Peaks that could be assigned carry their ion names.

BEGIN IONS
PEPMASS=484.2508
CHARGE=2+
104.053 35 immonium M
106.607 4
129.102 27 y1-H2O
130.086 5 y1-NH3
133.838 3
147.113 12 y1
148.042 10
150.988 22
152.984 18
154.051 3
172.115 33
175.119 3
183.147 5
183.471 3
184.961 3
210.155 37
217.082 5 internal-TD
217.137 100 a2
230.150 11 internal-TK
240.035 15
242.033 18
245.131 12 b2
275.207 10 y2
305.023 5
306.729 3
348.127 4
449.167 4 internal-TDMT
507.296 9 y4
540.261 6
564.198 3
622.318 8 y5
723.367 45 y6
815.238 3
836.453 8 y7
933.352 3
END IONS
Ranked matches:
1. MLTDMTKK [near certain]
PTMs: none
Error: -0.8 ppm
Share of listed intensity explained: 59%
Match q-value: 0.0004
Taxon: Bacillus subtilis
Order taken from the database: M5-T6

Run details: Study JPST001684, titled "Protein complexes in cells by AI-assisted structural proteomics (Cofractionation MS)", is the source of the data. Sampled organism(s): Bacillus subtilis subsp. subtilis str. 168. Experimental condition: strain: 168. The peptides come from proteins digested with trypsin. Measured on Q Exactive.